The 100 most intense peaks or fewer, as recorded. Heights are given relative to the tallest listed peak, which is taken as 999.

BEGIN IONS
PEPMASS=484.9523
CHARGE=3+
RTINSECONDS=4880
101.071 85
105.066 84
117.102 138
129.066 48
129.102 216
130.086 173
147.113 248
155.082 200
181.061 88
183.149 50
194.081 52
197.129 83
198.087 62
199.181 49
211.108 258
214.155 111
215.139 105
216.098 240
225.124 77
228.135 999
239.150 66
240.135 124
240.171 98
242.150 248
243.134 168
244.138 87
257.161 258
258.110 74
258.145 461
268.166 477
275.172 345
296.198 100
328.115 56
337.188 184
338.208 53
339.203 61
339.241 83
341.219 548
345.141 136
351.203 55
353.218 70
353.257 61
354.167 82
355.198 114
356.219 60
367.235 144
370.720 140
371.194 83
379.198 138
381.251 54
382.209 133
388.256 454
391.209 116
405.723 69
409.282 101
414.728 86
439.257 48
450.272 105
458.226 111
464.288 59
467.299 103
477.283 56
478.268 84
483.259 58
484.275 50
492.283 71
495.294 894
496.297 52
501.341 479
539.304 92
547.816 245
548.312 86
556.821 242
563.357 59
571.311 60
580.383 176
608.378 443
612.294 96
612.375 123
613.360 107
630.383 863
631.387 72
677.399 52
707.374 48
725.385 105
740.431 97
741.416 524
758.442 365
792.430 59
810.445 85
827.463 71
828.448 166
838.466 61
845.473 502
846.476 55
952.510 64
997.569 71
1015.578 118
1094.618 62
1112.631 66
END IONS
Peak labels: 147.113 y1 | 275.172 y2 | 388.256 y3 | 501.341 y4 | 630.383 y5 | 758.442 y6 | 845.473 y7 | 1015.578 y9 | 1112.631 y10 | 556.821 y10++ | 613.360 y11++ | 228.135 b2 | 341.219 b3 | 495.294 b5 | 608.378 b6 | 952.510 b9 | 129.102 y1-H2O | 130.086 y1-NH3 | 257.161 y2-H2O | 258.145 y2-NH3 | 612.375 y5-H2O | 740.431 y6-H2O | 741.416 y6-NH3 | 370.720 y6-H2O++ | 827.463 y7-H2O | 828.448 y7-NH3 | 414.728 y7-NH3++ | 997.569 y9-H2O | 1094.618 y10-H2O | 547.816 y10-H2O++ | 211.108 b2-NH3 | 477.283 b5-H2O | 478.268 b5-NH3 | 467.299 a5 | 580.383 a6 | 155.082 internal PG | 198.087 internal SQ-H2O | 214.155 internal QL-CO | 215.139 internal EL-CO | 216.098 internal SQ | 225.124 internal EL-H2O | 242.150 internal QL | 243.134 internal EL | 258.110 internal QE | 268.166 internal LPG | 338.208 internal ELL-H2O | 339.203 internal QLP | 345.141 internal SQE | 355.198 internal PGLS | 356.219 internal ELL | 371.194 internal QEL | 381.251 internal LPGL | 458.226 internal LSQE | 483.259 internal PGLSQ | 484.275 internal QELL | 101.071 imm. Q | 496.297 b5 13C | 631.387 y5 13C | 846.476 y7 13C
Possible sequences:
1. VQLPGLSQELLQK [99%]
Calculated monoisotopic mass: 1451.8348 Da
Precursor mass error: +0.2 ppm
Bonds covered: 11 of 12
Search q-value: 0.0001
Stretches of unproven order: V1-Q2

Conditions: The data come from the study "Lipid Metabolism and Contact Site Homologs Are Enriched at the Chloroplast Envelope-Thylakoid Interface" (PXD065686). The sample under study is from Lathyrus oleraceus. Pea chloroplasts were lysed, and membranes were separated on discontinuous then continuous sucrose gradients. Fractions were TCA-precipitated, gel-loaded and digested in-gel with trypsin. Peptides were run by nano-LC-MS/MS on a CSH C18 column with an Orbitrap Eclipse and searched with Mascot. Sample conditions: material: chloroplast membrane fraction; extract: sucrose gradient membrane fraction, in-gel tryptic digest. The proteins underwent trypsin digestion. These spectra were measured on Orbitrap Eclipse.